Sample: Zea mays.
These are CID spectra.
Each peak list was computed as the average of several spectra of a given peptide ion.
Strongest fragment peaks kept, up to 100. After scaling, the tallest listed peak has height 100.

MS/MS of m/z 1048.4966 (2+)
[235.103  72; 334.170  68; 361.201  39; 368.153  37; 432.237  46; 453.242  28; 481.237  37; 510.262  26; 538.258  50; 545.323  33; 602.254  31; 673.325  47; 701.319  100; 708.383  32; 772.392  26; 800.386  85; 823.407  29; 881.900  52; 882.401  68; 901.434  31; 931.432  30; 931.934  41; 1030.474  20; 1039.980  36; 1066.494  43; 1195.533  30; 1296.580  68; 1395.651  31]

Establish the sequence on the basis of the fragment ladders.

In neutral form, the 2+ precursor at m/z 1048.4966 has a mass of 2094.979 Da.

y series, C-terminal residue first, counted from water plus a proton (19.018):
y 361.201: +342.183 = a gap consistent with R + W
y 432.237: +71.036 = A
y 545.323: +113.086 = L/I
y 708.383: +163.060 = Y
y 823.407: +115.024 = D
y 1066.494: +243.087 = a gap consistent with D + Q, or E + N, or G + W
y 1195.533: +129.039 = E
y 1296.580: +101.047 = T
y 1395.651: +99.071 = V
Last y ion to whole peptide (MH+): 700.33 = unidentified residues

The b-ion series, read from the N-terminus, with a start of 1.007 (one proton):
b2 235.103: +234.096 = a gap consistent with A + Y, or F + S, or H + P
b3 334.170: +99.067 = V
b4 481.237: +147.067 = F
b5 538.258: +57.021 = G
b6 701.319: +163.061 = Y
b7 800.386: +99.067 = V
b8 901.434: +101.048 = T
b9 1030.474: +129.040 = E

From these steps alone: [234.096 Da]VFGYVTE[243.087 Da]DYLA[342.183 Da]. Read L as L or I.

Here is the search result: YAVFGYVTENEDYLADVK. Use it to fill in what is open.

The gap of 234.096 is YA, calculated 234.100.
The gap of 243.087 is NE, calculated 243.086.
The gap of 342.183 is DVK, calculated 342.190.
The peptide's calculated mass is 2094.979 Da.

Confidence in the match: 99%
Assignments:
* 701.319 = b6
* 800.386 = b7
* 235.103 = b2
* 334.170 = b3
* 882.401 = y15 2+ 13C
* 1296.580 = y11
* 881.900 = y15 2+
* 538.258 = b5
* 673.325 = a6
* 432.237 = y4
* 1066.494 = y9
* 931.934 = y16 2+ 13C
* 361.201 = y3
* 481.237 = b4
* 368.153 = int FGY
* 1039.980 = prec-NH3 2+
* 545.323 = y5
* 708.383 = y6
* 1395.651 = y12
* 901.434 = b8
* 931.432 = y16 2+
* 1195.533 = y10
* 823.407 = y7
* 453.242 = a4
* 772.392 = a7
* 510.262 = a5
* 1030.474 = b9